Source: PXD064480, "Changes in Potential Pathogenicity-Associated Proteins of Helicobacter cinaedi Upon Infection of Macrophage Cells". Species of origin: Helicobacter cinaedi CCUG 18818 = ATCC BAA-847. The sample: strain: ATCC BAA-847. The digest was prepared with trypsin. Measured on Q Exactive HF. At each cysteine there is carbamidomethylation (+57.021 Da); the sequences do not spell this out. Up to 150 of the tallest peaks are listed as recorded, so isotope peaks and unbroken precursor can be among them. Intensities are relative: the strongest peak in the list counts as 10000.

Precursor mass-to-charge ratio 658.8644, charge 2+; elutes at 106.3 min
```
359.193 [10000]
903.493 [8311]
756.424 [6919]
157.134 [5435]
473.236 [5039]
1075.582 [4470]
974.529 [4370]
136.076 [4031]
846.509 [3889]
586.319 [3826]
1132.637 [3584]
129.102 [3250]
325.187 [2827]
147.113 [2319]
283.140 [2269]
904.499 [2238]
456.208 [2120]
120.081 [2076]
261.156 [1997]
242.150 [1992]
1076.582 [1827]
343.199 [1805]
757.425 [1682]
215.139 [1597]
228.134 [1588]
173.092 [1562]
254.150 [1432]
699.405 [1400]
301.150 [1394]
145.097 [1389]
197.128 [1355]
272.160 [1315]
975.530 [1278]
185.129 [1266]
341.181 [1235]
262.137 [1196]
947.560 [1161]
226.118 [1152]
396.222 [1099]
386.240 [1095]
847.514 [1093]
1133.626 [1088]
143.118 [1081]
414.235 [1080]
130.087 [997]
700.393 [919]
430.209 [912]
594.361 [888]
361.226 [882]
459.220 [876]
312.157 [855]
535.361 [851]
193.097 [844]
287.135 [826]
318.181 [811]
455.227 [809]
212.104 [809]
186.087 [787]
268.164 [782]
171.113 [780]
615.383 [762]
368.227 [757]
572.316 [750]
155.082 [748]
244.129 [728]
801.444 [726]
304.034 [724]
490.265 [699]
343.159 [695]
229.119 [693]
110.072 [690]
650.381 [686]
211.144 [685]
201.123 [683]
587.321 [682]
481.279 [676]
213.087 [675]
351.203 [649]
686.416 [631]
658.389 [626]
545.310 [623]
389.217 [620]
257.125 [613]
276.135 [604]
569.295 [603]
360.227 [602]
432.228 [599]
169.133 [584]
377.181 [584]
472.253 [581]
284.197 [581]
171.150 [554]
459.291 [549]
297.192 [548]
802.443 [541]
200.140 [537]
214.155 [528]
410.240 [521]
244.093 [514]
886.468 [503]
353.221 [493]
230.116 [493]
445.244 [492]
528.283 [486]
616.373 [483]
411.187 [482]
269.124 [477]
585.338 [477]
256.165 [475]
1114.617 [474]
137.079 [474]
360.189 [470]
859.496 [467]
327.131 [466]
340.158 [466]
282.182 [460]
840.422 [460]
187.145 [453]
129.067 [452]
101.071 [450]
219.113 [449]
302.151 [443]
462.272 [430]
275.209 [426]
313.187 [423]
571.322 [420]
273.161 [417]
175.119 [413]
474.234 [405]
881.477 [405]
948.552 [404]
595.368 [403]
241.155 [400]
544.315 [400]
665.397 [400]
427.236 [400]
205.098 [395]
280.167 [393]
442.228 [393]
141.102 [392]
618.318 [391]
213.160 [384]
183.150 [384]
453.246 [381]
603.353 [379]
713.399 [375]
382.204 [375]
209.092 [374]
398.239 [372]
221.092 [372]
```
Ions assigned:
  147.113 y1+ +K
  262.137 y2+ +D
  359.193 y3+ +P
  473.236 y4+ +N
  586.319 y5+ +L
  699.405 y6+ +I
  756.424 y7+ +G
  903.493 y8+ +F
  974.529 y9+ +A
  1075.582 y10+ +T
  129.067 b2+ +AG
  242.150 b3+ +I
  343.199 b4+ +T
  414.235 b5+ +A
  618.318 b7+ +FG
  129.102 y1-H2O+
  130.087 y1-NH3+
  244.129 y2-H2O+
  341.181 y3-H2O+
  455.227 y4-H2O+
  456.208 y4-NH3+
  569.295 y5-NH3+
  886.468 y8-NH3+
  325.187 b4-H2O+
  396.222 b5-H2O+
  713.399 b8-H2O+
  101.071 a2+
  214.155 a3+
  386.240 a5+
  143.118 internal GI-CO
  145.097 internal TA-CO
  155.082 internal TA-H2O
  171.113 internal GI
  173.092 internal TA
  187.145 internal IT-CO
  197.128 internal IT-H2O
  200.140 internal LN-CO
  205.098 internal FG
  212.104 internal NP
  213.087 internal PD
  215.139 internal IT
  219.113 internal AF
  228.134 internal LN
  254.150 internal GIT-H2O
  272.160 internal GIT
  276.135 internal AFG
  284.197 internal GIL
  318.181 internal FGI
  327.131 internal NPD
  377.181 internal TAFG
  389.217 internal AFGI
  398.239 internal GILN
  120.081 immonium F
  273.161 internal GIT isotope
  587.321 y5+ isotope
  757.425 y7+ isotope
  904.499 y8+ isotope
  975.530 y9+ isotope
  1076.582 y10+ isotope
Proposed sequence: AGITAFGILNPDK - high
Molecular formula: C60H97N15O18 | Monoisotopic mass: 1315.7136 Da | Precursor error: +0.5 ppm | Intensity explained: 58% | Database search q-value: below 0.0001 | Source protein: Cytochrome bd quinol oxidase subunit I (cydA, A0AAI8QF76) | Organism: Helicobacter cinaedi | Measured neutral mass: 1315.714 Da | Stretches of unproven order: A1-G2
Probable second peptide in the scan: APLAQIATNAGYDAGVVVNK (3+), giving y2+ 261.156, b3+ 282.182, b4+ 353.221, y3+ 360.227, y4+ 459.291, b5+ 481.279, b6+ 594.361, y6+ 615.383, b7+ 665.397, y7+ 686.416, y8+ 801.444